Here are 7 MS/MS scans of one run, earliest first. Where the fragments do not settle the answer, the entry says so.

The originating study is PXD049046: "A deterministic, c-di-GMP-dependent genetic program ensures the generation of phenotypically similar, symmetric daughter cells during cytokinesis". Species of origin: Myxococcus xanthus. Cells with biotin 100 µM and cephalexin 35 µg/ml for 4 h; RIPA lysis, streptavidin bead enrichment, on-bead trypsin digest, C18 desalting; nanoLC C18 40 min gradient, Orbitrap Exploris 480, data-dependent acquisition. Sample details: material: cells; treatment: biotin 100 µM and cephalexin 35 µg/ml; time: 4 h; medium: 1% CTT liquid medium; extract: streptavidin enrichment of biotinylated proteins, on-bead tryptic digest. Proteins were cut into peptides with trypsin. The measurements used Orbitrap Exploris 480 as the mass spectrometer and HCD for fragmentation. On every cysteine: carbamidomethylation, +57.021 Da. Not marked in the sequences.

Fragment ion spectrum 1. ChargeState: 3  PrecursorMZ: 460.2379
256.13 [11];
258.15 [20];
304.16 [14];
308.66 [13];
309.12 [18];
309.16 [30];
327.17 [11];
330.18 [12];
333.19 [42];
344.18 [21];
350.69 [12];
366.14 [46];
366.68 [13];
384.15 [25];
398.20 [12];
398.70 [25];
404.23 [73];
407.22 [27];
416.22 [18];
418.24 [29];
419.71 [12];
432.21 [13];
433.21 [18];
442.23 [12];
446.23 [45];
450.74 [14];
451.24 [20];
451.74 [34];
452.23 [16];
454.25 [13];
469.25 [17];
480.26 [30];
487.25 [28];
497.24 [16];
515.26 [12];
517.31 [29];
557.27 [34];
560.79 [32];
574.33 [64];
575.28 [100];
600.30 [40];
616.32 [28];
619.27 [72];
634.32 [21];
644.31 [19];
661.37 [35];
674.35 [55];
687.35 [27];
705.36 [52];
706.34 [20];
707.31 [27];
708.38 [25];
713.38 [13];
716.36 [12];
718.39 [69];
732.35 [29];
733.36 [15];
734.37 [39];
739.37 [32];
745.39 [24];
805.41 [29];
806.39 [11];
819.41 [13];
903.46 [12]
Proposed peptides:
1. FAKEGTAVENNAK, 99%
Theoretical neutral mass: 1377.6888 Da; Stretches of unproven order: A2-E4, G5-T6, N10-K13
Ion assignments: {"b6-H2O^2": 308.66, "b3-NH3": 330.18, "b7-H2O^2": 344.18, "y4": 446.23, "y9^2": 452.23, "b5-H2O": 515.26, "y5-H2O": 557.27, "y5": 575.28, "y12^2": 616.32, "b6": 634.32, "y6": 674.35, "b7-H2O": 687.35, "b7": 705.36, "y7": 745.39, "y9": 903.46}

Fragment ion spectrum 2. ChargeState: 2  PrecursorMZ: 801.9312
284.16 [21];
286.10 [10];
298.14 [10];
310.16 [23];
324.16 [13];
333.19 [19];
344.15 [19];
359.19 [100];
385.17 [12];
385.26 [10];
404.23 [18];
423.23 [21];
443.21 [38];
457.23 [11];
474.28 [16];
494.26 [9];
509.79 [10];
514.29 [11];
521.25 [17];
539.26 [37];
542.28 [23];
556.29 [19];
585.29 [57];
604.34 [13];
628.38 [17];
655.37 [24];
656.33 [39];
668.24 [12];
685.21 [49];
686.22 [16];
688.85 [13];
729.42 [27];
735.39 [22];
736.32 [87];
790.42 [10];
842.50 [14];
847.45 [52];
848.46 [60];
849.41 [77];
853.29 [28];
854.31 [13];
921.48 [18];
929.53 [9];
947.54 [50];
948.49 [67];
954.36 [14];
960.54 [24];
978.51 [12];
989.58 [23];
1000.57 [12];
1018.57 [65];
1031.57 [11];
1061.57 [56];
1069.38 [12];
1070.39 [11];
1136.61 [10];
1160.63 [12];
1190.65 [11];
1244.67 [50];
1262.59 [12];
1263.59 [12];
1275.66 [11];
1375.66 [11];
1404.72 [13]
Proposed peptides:
1. VVEDVLVLPYGEDR, 90%
Theoretical neutral mass: 1601.8301 Da; Stretches of unproven order: P9-R14
Ion assignments: {"int VED": 344.15, "b4": 443.21, "int EDVL": 457.23, "a5": 514.29, "b5": 542.28, "b6": 655.37, "y6": 736.32, "y7": 849.41, "y8": 948.49, "y9": 1061.57, "y10": 1160.63, "y11": 1275.66, "y12": 1404.72}

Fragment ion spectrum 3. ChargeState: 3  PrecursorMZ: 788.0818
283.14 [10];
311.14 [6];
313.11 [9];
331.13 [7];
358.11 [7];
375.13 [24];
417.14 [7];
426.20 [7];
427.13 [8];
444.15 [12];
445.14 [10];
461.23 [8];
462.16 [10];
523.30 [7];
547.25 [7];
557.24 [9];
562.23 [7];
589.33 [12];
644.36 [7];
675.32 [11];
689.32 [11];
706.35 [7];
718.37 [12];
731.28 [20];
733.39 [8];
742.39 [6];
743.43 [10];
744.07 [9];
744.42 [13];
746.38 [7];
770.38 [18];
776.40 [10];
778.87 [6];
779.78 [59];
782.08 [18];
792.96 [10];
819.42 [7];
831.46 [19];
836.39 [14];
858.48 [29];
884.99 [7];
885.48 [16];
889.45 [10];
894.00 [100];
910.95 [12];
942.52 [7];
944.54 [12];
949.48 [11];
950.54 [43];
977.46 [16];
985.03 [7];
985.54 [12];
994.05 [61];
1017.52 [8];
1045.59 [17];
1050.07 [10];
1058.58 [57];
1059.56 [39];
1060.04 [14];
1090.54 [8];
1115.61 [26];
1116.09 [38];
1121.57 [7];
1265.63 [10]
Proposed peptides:
1. MNESIAMVRANVTLLEKENAK via the M+1 peak, 99%
Theoretical neutral mass: 2360.2192 Da; Stretches of unproven order: R9-V12, E18-K21
Ion assignments: {"int NES-H2O": 313.11, "int NES": 331.13, "b3-NH3": 358.11, "b3": 375.13, "b4-H2O": 444.15, "b4-NH3": 445.14, "y4": 461.23, "b4": 462.16, "y9^2": 523.30, "b5-H2O": 557.24, "y5": 589.33, "y6": 718.37, "y13^2": 743.43, "y20^3": 744.07, "parent-NH3^3": 782.08, "y14^2": 792.96, "y7": 831.46, "y15^2": 858.48, "y16-H2O^2": 884.99, "y16-NH3^2": 885.48, "y16^2": 894.00, "y8": 944.54, "y17^2": 950.54, "y18-NH3^2": 985.54, "y18^2": 994.05, "y9": 1045.59, "y19-NH3^2": 1050.07, "y19^2": 1058.58, "y20^2": 1115.61}

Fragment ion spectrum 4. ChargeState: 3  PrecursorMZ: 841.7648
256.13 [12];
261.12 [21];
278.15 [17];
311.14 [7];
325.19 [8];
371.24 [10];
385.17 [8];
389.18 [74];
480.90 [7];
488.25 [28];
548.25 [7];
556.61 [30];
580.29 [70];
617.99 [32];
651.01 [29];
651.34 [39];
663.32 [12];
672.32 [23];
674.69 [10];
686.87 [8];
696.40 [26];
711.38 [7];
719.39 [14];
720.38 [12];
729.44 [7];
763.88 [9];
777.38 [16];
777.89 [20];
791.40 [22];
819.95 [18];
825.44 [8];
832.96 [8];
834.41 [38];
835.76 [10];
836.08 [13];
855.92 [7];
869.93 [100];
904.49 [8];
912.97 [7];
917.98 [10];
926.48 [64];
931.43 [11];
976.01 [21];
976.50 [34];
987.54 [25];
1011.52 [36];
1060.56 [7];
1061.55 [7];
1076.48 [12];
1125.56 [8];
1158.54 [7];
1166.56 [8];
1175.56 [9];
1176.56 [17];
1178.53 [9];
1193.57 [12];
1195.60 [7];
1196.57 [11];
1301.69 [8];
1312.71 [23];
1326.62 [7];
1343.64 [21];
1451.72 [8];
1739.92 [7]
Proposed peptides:
1. TLANQEHHPESVPINALVAVEGTP, 90%
Theoretical neutral mass: 2522.2765 Da; Stretches of unproven order: T1-H8, P9-V12, P13-I14, V20-E21, G22-P24
Ion assignments: {"y3-H2O": 256.13, "int PIN": 325.19, "y4-H2O": 385.17, "b7-NH3^2": 389.18, "b12-H2O^2": 663.32, "b12^2": 672.32, "b14^2": 777.38, "b15^2": 834.41, "parent-H2O^3": 835.76, "parent-NH3^3": 836.08, "b16^2": 869.93, "b17^2": 926.48, "b8": 931.43, "b18^2": 976.01, "b18^2 M+1": 976.50, "b19^2": 1011.52, "b21^2": 1125.56, "b23-H2O^2": 1195.60, "b12-NH3": 1326.62, "b12": 1343.64}

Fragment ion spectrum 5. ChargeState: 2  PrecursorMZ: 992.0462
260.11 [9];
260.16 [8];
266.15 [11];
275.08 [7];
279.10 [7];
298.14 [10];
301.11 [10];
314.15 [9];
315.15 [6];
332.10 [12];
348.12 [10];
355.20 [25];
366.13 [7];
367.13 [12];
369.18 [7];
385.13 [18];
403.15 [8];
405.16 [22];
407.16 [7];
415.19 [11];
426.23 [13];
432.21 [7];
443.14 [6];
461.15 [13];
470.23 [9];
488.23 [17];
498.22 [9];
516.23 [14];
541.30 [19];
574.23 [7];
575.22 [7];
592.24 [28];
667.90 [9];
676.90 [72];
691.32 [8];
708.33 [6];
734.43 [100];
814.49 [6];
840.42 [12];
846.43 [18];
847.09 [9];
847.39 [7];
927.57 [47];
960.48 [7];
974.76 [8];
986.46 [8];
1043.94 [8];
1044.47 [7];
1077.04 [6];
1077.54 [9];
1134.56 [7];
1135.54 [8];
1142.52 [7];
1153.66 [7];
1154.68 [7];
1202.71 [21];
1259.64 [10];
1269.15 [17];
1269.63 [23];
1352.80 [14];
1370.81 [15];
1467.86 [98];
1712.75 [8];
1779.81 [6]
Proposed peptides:
1. EADSLPPAPAPVLALPEKAP, 90%
Theoretical neutral mass: 1982.0724 Da; Stretches of unproven order: E1-S4, P7-A8, P9-L15, P16-P20
Ion assignments: {"int PPA": 266.15, "int PEK": 355.20, "b4-H2O": 385.13, "b4": 403.15, "y4-H2O": 426.23, "a5": 488.23, "b5-H2O": 498.22, "b5": 516.23, "y5": 541.30, "y14-H2O^2": 676.90, "y15^2": 734.43, "y12": 1202.71, "y14-H2O": 1352.80, "y14": 1370.81, "y15": 1467.86}

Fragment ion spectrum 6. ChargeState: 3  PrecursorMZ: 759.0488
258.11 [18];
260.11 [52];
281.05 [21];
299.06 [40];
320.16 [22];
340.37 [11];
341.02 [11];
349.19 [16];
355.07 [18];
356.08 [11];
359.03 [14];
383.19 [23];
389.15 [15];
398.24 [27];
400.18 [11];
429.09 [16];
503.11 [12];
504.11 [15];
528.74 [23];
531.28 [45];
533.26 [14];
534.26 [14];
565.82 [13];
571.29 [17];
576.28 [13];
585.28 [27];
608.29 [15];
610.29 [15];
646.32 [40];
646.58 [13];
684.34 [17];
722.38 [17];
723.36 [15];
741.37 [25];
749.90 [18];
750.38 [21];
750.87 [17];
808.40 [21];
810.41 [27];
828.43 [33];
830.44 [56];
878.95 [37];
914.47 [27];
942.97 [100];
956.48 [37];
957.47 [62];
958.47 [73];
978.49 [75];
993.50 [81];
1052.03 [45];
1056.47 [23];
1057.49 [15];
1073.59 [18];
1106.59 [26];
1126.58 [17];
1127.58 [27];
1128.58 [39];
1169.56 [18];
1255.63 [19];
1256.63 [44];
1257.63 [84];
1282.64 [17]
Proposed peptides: unidentified

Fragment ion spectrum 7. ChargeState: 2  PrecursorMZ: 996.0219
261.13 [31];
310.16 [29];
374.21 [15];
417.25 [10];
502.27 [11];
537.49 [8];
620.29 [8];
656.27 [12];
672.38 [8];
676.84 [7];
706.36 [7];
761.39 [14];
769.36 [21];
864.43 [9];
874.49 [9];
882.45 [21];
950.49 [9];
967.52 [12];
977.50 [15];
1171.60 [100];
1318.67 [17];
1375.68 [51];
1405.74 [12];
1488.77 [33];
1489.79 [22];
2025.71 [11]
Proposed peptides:
1. LM(ox)LQLGFPEALATGDLER via the M+1 peak, 90%
Theoretical neutral mass: 1989.0241 Da; Stretches of unproven order: L1-M2, P8-L11, A12-D15, L16-R18
Ion assignments: {"b2": 261.13, "b3": 374.21, "y3": 417.25, "b4": 502.27, "b6": 672.38, "y7": 761.39, "y11": 1171.60, "y12": 1318.67, "y13": 1375.68, "y14": 1488.77}